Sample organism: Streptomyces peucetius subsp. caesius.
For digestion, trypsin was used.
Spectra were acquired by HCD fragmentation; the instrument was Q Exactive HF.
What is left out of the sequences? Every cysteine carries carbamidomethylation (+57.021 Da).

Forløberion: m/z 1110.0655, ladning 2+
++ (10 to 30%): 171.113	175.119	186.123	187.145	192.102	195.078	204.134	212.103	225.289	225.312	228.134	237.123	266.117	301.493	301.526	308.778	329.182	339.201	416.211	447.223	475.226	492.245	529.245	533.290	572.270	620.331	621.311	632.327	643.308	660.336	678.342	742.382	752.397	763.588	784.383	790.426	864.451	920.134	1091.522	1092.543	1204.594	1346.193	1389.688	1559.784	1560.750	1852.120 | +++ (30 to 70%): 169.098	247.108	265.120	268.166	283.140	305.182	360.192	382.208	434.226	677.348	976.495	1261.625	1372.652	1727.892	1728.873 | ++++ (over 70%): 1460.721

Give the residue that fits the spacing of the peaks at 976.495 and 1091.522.
The distance between the peaks is 115.027, which fits the residue mass of aspartate (D), 115.027.

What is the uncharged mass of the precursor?
Neutral mass: 2218.116 Da; formula: (m/z − 1.00728) × 2.

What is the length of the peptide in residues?
Its length is 22 residues.

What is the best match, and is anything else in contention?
{"YTINPAVAQGLDGEIGSVETGK": "very strong, 99%"}

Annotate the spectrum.
  169.098 internal-PA
  171.113 internal-AV
  186.123 y2-H2O
  204.134 y2
  212.103 internal-NP
  228.134 internal-IN
  237.123 a2
  247.108 b2-H2O
  265.120 b2
  268.166 internal-PAV
  283.140 internal-NPA
  305.182 y3
  329.182 internal-TIN
  339.201 internal-PAVA
  360.192 b3-H2O
  382.208 internal-NPAV
  416.211 y4-H2O
  434.226 y4
  475.226 b4-NH3
  492.245 b4
  533.290 y5
  572.270 b5-NH3
  620.331 y6
  643.308 b6-NH3
  660.336 b6
  677.348 y7
  742.382 b7-NH3
  790.426 y8
  864.451 y18(2+)
  976.495 y10
  1091.522 y11
  1204.594 y12
  1261.625 y13
  1372.652 y14-NH3
  1389.688 y14
  1460.721 y15
  1559.784 y16
  1727.892 y18

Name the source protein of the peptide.
Urease subunit alpha (ureC, A0ABY6I3H3), residues 413 to 434.

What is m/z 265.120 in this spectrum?
m/z 265.120 is identified as b2, representing the first 2 residues (YT), charge 1+.